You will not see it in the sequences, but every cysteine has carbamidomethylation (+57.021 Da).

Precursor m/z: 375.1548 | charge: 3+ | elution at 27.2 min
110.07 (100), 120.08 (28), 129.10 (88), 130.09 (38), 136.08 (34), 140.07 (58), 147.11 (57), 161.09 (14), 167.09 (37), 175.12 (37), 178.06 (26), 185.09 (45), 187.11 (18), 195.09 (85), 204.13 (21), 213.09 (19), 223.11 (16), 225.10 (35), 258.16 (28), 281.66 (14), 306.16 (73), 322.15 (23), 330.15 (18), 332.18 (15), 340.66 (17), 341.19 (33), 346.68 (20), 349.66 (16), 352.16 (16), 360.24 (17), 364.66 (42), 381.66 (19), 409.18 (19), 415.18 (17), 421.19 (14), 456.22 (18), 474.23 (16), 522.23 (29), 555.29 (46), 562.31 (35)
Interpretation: ETM[+15.9949]SHTDMR
Reliability: 99%
Other candidates: none
Formula: C42H70N14O18S2; Theoretical neutral mass: 1122.4434 Da; Mass error: -0.7 ppm; Matched intensity: 26%; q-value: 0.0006; From protein: Aminotransferase class V-fold PLP-dependent enzyme (GQ588_14475, A0A857DK66); Position in protein: 26-34; Neutral mass: 1122.443 Da
What each peak is: 175.12 -> y1 +R, 306.16 -> y2 +M, 421.19 -> y3 +D, 522.23 -> y4 +T, 330.15 -> y5^2+ +H, 364.66 -> y6-H2O^2+, 213.09 -> b2-H2O, 110.07 -> imm H

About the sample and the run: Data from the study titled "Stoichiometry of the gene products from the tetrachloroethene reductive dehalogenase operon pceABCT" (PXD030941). Taxonomy: Dehalobacter restrictus. For digestion, trypsin was used. Spectra were acquired by HCD fragmentation; the instrument was Orbitrap Exploris 480.